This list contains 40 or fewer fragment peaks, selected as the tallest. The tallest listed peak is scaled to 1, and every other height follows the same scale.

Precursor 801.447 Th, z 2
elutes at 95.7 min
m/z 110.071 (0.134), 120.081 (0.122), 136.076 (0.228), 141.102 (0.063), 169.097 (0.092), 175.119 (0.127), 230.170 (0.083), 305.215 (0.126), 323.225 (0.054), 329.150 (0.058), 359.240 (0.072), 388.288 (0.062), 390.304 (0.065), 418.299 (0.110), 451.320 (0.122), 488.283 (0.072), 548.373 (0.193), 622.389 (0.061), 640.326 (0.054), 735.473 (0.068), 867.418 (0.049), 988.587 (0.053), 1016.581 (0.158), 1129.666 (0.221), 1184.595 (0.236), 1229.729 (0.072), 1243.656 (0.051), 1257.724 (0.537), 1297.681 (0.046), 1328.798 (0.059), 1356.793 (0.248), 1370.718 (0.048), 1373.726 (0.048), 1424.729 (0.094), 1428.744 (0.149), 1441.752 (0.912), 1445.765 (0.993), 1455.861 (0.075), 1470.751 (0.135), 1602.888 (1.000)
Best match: (tmtpro)-IGFLSYEEALR
Posterior probability: 99%
Mods: a TMTpro tag on the N-terminus; Molecular formula: C68[13C]7H117N15[15N]2O21; Calculated monoisotopic mass: 1600.8785 Da; Bond coverage: 6 of 10; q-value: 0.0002; Taxon: Rattus norvegicus; Residues the ladder does not order: G2-F3, S5-E7, A9-L10
Fragment matches: 120.08 (immonium F), 136.08 (immonium Y), 175.12 (y1), 305.22 (cleaved tag), 359.24 (y3), 390.30 (a1), 418.30 (b1), 488.28 (y4), 622.39 (b3), 735.47 (b4), 867.42 (y7), 1184.60 (y10), 1243.66 (b8)

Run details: Sample: Rattus norvegicus. Sample conditions: material: hippocampus; time: young adult (8 weeks old at start); tmt mix: ethanol gavage and water gavage rats; fraction: 8. Enzymatic digestion was performed using trypsin. MS/MS acquired on Q Exactive HF.